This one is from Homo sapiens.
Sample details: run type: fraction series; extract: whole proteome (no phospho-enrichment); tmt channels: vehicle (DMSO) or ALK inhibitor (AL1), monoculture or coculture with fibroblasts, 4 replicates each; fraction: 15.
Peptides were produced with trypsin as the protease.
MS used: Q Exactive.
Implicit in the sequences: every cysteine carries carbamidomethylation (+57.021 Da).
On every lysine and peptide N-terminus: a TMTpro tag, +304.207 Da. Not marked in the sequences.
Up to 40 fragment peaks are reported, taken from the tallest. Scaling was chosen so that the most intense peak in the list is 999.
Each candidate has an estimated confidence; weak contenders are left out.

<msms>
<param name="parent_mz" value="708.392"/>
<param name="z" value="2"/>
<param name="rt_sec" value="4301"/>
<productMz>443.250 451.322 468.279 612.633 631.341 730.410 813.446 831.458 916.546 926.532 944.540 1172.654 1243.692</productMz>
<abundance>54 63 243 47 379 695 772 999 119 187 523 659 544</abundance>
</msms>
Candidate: YYVTIIDAPG, high
Mods: only the fixed ones
Explained intensity: 98%
Precursor neutral mass: 1414.769 Da
Termini: one end was not made by the enzyme
Residues whose order the peaks leave open: I6-D7, P9-G10
Identified fragments: 468.279: b1; 631.341: b2; 730.410: b3; 831.458: b4; 944.540: b5; 1172.654: b7; 1243.692: b8; 813.446: b4-H2O; 926.532: b5-H2O; 916.546: a5; 443.250: int(TIID)